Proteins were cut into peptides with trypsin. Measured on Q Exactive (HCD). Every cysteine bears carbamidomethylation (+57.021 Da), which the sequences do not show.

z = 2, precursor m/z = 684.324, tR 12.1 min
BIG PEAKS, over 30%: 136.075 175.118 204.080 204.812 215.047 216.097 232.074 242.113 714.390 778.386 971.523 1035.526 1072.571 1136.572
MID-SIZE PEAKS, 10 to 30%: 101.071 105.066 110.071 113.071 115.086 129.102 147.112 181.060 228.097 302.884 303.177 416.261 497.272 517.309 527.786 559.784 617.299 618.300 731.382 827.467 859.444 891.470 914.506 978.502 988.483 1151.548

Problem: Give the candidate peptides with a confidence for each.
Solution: ACTGSLNM[Oxidation]TLQR (99%)

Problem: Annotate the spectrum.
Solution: 175.118 y1, 303.177 y2, 416.261 y3, 517.309 y4, 778.386 y6, 891.470 y7, 978.502 y8, 1035.526 y9, 1136.572 y10, 232.074 b2, 714.390 y6-CH4SO, 827.467 y7-CH4SO, 914.506 y8-CH4SO, 971.523 y9-CH4SO, 1072.571 y10-CH4SO, 559.784 y10-H2O^2, 204.080 a2, 101.071 imm(Q)